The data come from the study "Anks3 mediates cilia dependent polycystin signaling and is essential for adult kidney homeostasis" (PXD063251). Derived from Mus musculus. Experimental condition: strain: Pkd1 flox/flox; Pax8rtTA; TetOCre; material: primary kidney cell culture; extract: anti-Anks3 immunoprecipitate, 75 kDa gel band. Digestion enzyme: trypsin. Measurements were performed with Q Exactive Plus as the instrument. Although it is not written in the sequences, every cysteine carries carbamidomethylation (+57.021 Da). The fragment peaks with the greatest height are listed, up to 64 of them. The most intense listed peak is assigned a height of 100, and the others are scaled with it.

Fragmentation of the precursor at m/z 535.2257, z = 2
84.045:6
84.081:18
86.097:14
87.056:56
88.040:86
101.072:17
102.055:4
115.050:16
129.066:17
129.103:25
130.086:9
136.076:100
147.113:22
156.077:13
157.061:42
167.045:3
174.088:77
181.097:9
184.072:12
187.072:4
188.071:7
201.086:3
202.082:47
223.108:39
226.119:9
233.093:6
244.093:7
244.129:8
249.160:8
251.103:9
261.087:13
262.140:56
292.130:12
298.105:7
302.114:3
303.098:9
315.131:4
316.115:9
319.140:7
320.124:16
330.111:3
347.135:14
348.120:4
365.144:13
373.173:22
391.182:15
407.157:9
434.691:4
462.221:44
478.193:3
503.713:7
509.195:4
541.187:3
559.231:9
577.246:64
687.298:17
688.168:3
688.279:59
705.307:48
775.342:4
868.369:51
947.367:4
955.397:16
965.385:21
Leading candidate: NSYQDAEDK [confident, 99%]
Modified residues: none; Calculated monoisotopic mass: 1068.4360 Da; Mass error: +0.8 ppm; Intensity explained: 81%; Bond coverage: 8 of 8; Organism: Mus musculus; Neutral mass: 1068.437 Da; Order not shown by the fragments: none
Identified fragments:
84.045:6 [Imm-E-H2O]
84.081:18 [Imm-K-NH3]
86.097:14 [unknown]
87.056:56 [a(1)]
88.040:86 [Imm-D]
101.072:17 [Imm-Q]
102.055:4 [Imm-E]
115.050:16 [unknown]
129.066:17 [unknown]
129.103:25 [y(1)-H2O]
130.086:9 [y(1)-NH3]
136.076:100 [Imm-Y]
147.113:22 [y(1)]
156.077:13 [unknown]
157.061:42 [unknown]
167.045:3 [unknown]
174.088:77 [a(2)]
181.097:9 [unknown]
184.072:12 [b(2)-H2O]
187.072:4 [internal DA]
188.071:7 [unknown]
201.086:3 [internal AE]
202.082:47 [b(2)]
223.108:39 [internal SY-CO]
226.119:9 [unknown]
233.093:6 [internal SY-H2O]
244.093:7 [internal QD]
244.129:8 [y(2)-H2O]
249.160:8 [unknown]
251.103:9 [internal SY]
261.087:13 [unknown]
262.140:56 [y(2)]
292.130:12 [internal YQ]
298.105:7 [internal DAE-H2O]
302.114:3 [unknown]
303.098:9 [unknown]
315.131:4 [internal QDA]
316.115:9 [internal DAE]
319.140:7 [unknown]
320.124:16 [unknown]
330.111:3 [unknown]
347.135:14 [b(3)-H2O]
348.120:4 [b(3)-NH3]
365.144:13 [b(3)]
373.173:22 [y(3)-H2O]
391.182:15 [y(3)]
407.157:9 [internal YQD]
434.691:4 [y(7)++]
462.221:44 [y(4)]
478.193:3 [internal YQDA]
503.713:7 [unknown]
509.195:4 [unknown]
541.187:3 [unknown]
559.231:9 [y(5)-H2O]
577.246:64 [y(5)]
687.298:17 [y(6)-H2O]
688.168:3 [unknown]
688.279:59 [y(6)-NH3]
705.307:48 [y(6)]
775.342:4 [unknown]
868.369:51 [y(7)]
947.367:4 [unknown]
955.397:16 [y(8)]
965.385:21 [unknown]